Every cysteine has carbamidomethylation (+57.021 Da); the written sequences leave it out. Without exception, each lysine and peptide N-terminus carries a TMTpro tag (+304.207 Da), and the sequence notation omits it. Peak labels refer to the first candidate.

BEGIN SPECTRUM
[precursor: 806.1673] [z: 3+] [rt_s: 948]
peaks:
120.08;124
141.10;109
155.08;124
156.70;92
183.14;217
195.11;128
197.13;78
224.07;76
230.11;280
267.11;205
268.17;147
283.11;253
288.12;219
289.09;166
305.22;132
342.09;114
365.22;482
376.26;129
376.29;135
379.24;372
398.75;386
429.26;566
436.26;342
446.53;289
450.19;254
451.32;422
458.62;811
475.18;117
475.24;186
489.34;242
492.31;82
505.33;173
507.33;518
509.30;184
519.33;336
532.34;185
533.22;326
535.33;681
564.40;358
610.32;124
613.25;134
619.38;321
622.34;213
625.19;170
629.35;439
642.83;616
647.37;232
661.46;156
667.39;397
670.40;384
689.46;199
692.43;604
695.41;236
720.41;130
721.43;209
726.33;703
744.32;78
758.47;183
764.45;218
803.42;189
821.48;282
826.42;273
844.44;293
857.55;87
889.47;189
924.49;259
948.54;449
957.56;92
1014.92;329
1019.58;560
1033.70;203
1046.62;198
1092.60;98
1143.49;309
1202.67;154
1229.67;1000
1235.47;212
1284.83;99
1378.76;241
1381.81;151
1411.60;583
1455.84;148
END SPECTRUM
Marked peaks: 376.26 b1; 451.32 y1; 489.34 b2; 564.40 y2; 661.46 a4; 689.46 b4; 948.54 b6; 1019.58 b7; 1033.70 y7; 1284.83 y10
Proposed peptides: {"ALSLCVALPPGLAVSVLK": "strong"}
Mods: only the fixed ones
Calculated monoisotopic mass: 2415.4784 Da
Precursor mass error: +0.7 ppm
Explained intensity: 13%
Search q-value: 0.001
Protein's organism: Homo sapiens
Order taken from the database: S3-L4, C5-V6, P9-G11, L12-V16

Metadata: The sample under study is from Homo sapiens. Sample details: run type: fraction series; material: spinal cord tissue; extract: high-pH reversed-phase peptide fraction; fraction: 58. The peptides come from proteins digested with trypsin. Instrument and fragmentation method: Orbitrap Astral, HCD.